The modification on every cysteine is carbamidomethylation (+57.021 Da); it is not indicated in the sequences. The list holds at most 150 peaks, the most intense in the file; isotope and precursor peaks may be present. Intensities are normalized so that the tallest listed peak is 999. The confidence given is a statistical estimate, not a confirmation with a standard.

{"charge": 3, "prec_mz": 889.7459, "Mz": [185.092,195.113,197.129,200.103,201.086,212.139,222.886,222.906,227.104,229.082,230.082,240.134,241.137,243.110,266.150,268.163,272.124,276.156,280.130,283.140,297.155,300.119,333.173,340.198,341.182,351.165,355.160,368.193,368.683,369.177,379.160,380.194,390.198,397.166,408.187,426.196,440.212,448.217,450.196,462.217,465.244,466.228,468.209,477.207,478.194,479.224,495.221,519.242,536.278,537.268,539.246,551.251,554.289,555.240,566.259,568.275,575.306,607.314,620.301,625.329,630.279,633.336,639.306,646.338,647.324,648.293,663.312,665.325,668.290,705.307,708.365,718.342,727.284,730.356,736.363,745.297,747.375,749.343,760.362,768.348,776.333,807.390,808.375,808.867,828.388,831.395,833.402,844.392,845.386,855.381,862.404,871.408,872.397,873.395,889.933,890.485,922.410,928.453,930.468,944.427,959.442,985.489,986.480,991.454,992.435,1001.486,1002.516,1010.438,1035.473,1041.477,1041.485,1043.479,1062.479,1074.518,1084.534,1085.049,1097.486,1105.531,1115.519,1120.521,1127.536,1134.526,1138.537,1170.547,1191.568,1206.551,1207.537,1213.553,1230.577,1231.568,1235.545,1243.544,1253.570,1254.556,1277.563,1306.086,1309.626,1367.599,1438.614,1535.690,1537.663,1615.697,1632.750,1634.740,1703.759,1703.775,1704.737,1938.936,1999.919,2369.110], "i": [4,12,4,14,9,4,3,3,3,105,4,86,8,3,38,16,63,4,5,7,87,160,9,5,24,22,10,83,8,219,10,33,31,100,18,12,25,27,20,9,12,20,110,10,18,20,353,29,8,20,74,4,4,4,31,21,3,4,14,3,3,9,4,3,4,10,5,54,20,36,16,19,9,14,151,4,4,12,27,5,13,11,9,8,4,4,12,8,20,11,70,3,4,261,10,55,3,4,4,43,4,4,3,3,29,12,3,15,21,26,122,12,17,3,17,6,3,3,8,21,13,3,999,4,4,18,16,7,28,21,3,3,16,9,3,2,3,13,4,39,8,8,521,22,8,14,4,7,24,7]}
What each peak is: y2 +EK = 276.156, y3 +G = 333.173, y4 +G = 390.198, y5 +E = 519.242, y7 +GE = 705.307, y8 +A = 776.333, y9 +P = 873.395, y10 +A = 944.427, y11 +P = 1041.485, y12 +P = 1138.537, y13 +D = 1253.570, y14 +N = 1367.599, y16 +PA = 1535.690, y16^2 = 768.348, y17 +P = 1632.750, y18 +A = 1703.775, y21 +PAQ = 1999.919, b2 +(+42.01)-AD = 229.082, b3 +A = 300.119, b4 +P = 397.166, b5 +A = 468.209, b6 +A = 539.246, b7 +E = 668.290, b11 = 1035.473, y6-H2O = 630.279, y9-H2O = 855.381, y12-H2O = 1120.521, y13-H2O = 1235.545, y17-NH3^2 = 808.375, y21-H2O^2 = 991.454, b4-H2O = 379.160, b5-H2O = 450.196, a2 = 201.086, a3 = 272.124, a4 = 369.177, a5 = 440.212, int PP = 195.113, int AQ = 200.103, int EP = 227.104, int APA = 240.134, int APP = 266.150, int PAN = 283.140, int PAQ = 297.155, int DAPA = 355.160, int PAQA = 368.193, int PPAN = 380.194, int EPAQ = 426.196, int PAQAP = 465.244, int PAAEP = 466.228, int PPAND = 495.221, int PAAEPA = 537.268, int APA 13C = 241.137
Peptide candidates: {"(+42.01)-ADAPAAEPAQAPPANDPPAPAGEEGGEK": "very strong, 99%"}
Modifications: acetylation on the N-terminus
Elemental formula: C113H171N31O44
Mass error: +2.3 ppm
Matched intensity: 76%
Bond coverage: 21 of 27
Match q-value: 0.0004
Protein: Aspartate--tRNA ligase, cytoplasmic (BJF96_g3800, A0A2J8C7E0)
Observed mass: 2666.216 Da

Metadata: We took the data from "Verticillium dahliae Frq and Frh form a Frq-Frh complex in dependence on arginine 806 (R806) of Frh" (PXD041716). Source species: Verticillium dahliae JR2. Experimental condition: strain: JR2; material: mycelium; medium: simulated xylem medium; time: 2 days; extract: GFP pull-down eluate. Enzymatic digestion was performed using trypsin. Mass spectrometer used: Q Exactive HF. Charge deconvolution was applied to those fragments whose charge was readable.